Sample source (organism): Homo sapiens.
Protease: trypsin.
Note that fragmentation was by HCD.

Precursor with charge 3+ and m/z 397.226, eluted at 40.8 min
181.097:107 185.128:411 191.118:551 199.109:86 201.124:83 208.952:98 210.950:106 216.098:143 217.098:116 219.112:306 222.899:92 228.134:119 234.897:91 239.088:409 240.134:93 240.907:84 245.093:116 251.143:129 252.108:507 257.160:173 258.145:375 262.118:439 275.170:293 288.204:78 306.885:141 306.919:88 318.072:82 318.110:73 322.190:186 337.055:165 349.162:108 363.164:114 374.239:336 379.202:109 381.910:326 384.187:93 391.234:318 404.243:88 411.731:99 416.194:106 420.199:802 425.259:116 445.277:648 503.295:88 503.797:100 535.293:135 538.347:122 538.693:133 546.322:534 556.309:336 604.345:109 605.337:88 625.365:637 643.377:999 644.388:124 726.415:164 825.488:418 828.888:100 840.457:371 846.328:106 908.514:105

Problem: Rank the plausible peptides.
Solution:
1) IAFNTPTAVQK	confident, 99%

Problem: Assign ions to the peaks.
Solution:
b(2): 185.128
y(2)-H2O: 257.160
y(2)-NH3: 258.145
y(2): 275.170
y(6)++: 322.190
int. FNT: 363.164
y(3): 374.239
y(4): 445.277
y(5): 546.322
y(6)-H2O: 625.365
y(6): 643.377
y(7)-H2O: 726.415
y(8)-H2O: 840.457